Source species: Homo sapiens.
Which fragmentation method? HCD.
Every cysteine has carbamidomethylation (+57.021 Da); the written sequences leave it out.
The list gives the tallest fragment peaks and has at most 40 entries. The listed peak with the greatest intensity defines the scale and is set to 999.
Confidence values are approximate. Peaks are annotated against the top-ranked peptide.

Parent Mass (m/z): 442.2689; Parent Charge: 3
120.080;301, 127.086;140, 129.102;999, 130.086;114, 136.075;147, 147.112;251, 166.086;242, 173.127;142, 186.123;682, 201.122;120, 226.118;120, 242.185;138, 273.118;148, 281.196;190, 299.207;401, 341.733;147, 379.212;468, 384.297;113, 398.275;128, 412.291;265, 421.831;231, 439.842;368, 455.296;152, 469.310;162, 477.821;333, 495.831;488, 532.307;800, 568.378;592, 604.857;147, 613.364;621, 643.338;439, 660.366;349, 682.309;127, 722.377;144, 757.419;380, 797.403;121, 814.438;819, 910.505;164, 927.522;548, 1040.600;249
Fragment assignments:
147.112: y1
532.307: y5
660.366: y6
757.419: y7
379.212: y7(2+)
814.438: y8
927.522: y9
1040.600: y10
613.364: y12(2+)
398.275: b4
568.378: b6
130.086: y1-NH3
242.185: y2-H2O
643.338: y6-NH3
797.403: y8-NH3
129.102: a2
186.123: internal GK
226.118: internal PQ
273.118: internal GNT
299.207: internal GKI
412.291: internal GKIL
Match: VGKILGPQGNTIK - 99%
PTMs: none
Chemical formula: C59H105N17O17
Theoretical neutral mass: 1323.7874 Da
Precursor mass error: -1.9 ppm
Backbone bonds with an ion: 8 of 12
Species: Homo sapiens
Neutral mass: 1323.785 Da
Order not shown by the fragments: G2-K3, G9-I12